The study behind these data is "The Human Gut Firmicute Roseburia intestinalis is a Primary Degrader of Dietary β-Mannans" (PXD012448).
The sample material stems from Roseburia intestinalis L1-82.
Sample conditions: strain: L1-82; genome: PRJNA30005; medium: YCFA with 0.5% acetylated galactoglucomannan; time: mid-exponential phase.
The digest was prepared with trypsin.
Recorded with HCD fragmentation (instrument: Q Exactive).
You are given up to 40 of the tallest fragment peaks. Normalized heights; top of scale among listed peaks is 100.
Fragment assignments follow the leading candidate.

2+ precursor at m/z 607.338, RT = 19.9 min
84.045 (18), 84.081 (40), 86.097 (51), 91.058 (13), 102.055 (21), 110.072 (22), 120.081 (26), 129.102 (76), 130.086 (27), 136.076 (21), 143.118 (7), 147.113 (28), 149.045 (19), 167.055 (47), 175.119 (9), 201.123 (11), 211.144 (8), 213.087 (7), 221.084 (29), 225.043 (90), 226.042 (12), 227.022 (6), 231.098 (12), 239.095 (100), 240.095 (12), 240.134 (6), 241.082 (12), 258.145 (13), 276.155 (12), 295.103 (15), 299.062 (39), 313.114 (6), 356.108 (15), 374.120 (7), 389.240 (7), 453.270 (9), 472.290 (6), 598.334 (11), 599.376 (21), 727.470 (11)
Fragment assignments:
129.102 → y1-H2O
86.097 → imm L/I
84.081 → imm K-NH3
147.113 → y1
130.086 → y1-NH3
599.376 → y5
102.055 → a1
84.045 → imm E-H2O
356.108 → b3-H2O
258.145 → y2-H2O
241.082 → b2-H2O
231.098 → a2
276.155 → y2
727.470 → y6
598.334 → precursor-H2O^2
453.270 → internal PLLE
389.240 → y3
374.120 → b3
Putative IDs:
1) EEDIKPLLEK (confidence 0.99)
Modified residues: none | Molecular formula: C54H92N12O19 | Theoretical neutral mass: 1212.6602 Da | Intensity explained: 43% | From protein: Malonyl CoA-acyl carrier protein transacylase (fabD, A0AAQ2U903) | Order taken from the database: E1-D3, P6-L7